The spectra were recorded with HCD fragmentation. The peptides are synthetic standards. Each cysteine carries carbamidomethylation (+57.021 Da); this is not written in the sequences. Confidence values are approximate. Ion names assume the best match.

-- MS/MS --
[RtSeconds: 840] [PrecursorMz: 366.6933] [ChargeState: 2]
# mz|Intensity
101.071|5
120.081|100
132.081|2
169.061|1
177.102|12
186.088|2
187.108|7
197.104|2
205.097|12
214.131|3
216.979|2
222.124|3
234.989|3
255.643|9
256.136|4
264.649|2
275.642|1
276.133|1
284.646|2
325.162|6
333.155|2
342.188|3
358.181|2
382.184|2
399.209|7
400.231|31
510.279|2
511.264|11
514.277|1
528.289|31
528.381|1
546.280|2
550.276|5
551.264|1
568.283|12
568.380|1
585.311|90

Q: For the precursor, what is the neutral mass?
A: Taking the proton mass 1.00728 off the m/z and then multiplying by 2 gives 731.372 Da.

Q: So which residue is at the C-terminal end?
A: Alanine (A).

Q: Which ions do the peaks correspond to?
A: 187.108: y2 +PA, 400.231: y4 +GR, 528.289: y5 +Q, 264.649: y5++, 585.311: y6 +G, 205.097: b2 +FG, 333.155: b3 +Q, 546.280: b5 +GR, 511.264: y5-NH3, 256.136: y5-NH3++, 568.283: y6-NH3, 284.646: y6-NH3++, 177.102: a2, 358.181: parent-NH3++, 186.088: internal GQ, 214.131: internal GR, 342.188: internal QGR, 399.209: internal GQGR, 101.071: Imm-Q, 120.081: Imm-F

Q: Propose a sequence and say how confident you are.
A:
1. FGQGRPA (confidence 98%)

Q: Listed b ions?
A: b2, b3 and b5.

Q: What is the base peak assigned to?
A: The ion Imm-F accounts for m/z 120.081: the immonium ion of phenylalanine.